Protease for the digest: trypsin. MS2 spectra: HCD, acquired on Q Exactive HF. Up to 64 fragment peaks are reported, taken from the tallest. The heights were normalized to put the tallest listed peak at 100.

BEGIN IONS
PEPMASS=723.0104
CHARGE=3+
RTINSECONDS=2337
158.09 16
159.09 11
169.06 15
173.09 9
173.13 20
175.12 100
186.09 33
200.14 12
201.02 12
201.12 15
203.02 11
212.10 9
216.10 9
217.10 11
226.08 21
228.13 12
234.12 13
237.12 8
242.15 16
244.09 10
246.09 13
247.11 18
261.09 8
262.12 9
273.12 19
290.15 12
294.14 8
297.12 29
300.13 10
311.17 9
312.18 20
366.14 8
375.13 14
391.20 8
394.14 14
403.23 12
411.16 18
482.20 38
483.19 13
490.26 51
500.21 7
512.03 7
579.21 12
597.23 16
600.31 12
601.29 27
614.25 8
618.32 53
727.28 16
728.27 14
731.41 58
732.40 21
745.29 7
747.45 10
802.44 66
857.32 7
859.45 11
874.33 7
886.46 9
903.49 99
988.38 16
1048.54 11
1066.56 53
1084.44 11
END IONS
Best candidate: EGQNANMENLYTALQSIDR (confidence 0.99)
PTMs: none; Chemical formula: C89H143N27O34S; Calculated mass: 2166.0011 Da; Matched intensity: 82%; Cleavages seen: 14 of 18; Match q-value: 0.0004
Peak identities: y1-NH3 158.09, b2-H2O 169.06, TA internal 173.09, SI-CO internal 173.13, y1 175.12, GQ internal 186.09, NL-CO internal 200.14, SI internal 201.12, QS internal 216.10, EN-H2O internal 226.08, NL internal 228.13, y4-NH3 2+ 237.12, LQ internal 242.15, EN internal 244.09, NM internal 246.09, ME internal 261.09, y2-NH3 273.12, y2 290.15, b3-H2O 297.12, GQN internal 300.13, NME internal 375.13, NLY internal 391.20, y3 403.23, b4-H2O 411.16, b5-H2O 482.20, y4 490.26, b5 500.21, b6-NH3 597.23, y5-H2O 600.31, y5-NH3 601.29, b6 614.25, y5 618.32, b7-H2O 727.28, b7-NH3 728.27, y6 731.41, b7 745.29, y7 802.44, b8-NH3 857.32, b8 874.33, y8-NH3 886.46, y8 903.49, b9 988.38, y9-H2O 1048.54, y9 1066.56, b10-NH3 1084.44